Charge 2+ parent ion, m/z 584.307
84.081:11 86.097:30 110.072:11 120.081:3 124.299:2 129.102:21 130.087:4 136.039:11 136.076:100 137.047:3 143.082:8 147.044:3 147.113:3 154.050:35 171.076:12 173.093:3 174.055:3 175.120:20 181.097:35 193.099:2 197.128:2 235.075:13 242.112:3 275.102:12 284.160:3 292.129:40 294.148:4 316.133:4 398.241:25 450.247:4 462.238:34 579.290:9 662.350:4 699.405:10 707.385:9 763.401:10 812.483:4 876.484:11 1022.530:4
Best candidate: YQITSIPAM(+15.99)K
Chance of being right: 99%
Modified residues: oxidation on M9 | Molecular formula: C52H86N12O16S | Monoisotopic mass: 1166.6005 Da | Explained intensity: 62% | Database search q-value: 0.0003
Fragment annotation:
84.081	Imm-K-NH3
86.097	Imm-L/I
129.102	y1-H2O
130.087	y1-NH3
136.076	Imm-Y
147.113	y1
275.102	b2-NH3
292.129	b2
294.148	y2
316.133	internal PAM(+15.99)
398.241	y4-CH4SO
462.238	y4
662.350	y6
699.405	y7-CH4SO
763.401	y7
812.483	y8-CH4SO
876.484	y8
Another precursor seems to contribute: SM(+15.99)ATTGYSDLKEFQR (3+, m/z 583.94): y1 175.120, b2 235.075, y3 450.247, y4 579.290, y5 707.385, y8 1022.530

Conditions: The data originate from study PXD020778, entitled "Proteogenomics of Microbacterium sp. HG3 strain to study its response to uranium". Sample from Microbacterium sp. Conditions of this sample: strain: HG3. The sample was digested using trypsin. Which instrument? Q Exactive HF.